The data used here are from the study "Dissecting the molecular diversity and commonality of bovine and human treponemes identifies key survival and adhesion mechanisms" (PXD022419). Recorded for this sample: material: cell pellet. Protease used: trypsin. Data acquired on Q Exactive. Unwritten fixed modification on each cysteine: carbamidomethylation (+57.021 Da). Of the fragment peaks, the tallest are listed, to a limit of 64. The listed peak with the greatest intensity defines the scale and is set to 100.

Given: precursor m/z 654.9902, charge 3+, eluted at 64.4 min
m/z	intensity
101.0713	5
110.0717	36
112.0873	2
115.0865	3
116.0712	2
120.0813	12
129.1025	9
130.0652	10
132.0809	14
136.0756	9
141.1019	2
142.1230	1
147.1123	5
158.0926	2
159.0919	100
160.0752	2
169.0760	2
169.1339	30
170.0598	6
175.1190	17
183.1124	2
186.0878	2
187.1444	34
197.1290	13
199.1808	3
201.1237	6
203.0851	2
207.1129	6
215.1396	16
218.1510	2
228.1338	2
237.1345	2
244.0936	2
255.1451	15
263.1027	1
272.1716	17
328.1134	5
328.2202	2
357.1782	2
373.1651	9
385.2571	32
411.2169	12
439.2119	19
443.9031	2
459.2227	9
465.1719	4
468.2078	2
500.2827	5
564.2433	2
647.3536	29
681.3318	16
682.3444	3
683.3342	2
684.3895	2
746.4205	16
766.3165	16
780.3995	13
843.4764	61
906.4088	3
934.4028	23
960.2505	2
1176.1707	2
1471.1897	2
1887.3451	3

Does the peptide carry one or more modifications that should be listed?
No, there is none to report.

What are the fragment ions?
175.1190 (y1 +R); 272.1716 (y2 +P); 385.2571 (y3 +I); 500.2827 (y4 +D); 647.3536 (y5 +F); 746.4205 (y6 +V); 843.4764 (y7 +P); 203.0851 (b2 +MA); 439.2119 (b4 +VH); 766.3165 (b7 +PDD); 934.4028 (b9 +PA); 158.0926 (y1-NH3); 255.1451 (y2-NH3); 411.2169 (a4); 906.4088 (a9); 169.1339 (internal PV-CO); 197.1290 (internal PV); 237.1345 (internal VH); 263.1027 (internal FD); 328.1134 (internal PDD); 459.2227 (internal PVFD); 465.1719 (internal HPDD); 110.0717 (imm. H); 112.0873 (imm. R-NH3); 120.0813 (imm. F); 159.0919 (imm. W)

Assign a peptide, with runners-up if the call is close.
* MAVHPDDPAWPVFDIPR (high)

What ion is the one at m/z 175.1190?
The ion y1 gives the peak at m/z 175.1190; it corresponds to the last residue (R), charge 1+.

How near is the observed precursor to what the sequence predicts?
A theoretical m/z of 654.9892 puts the error at +1.5 ppm.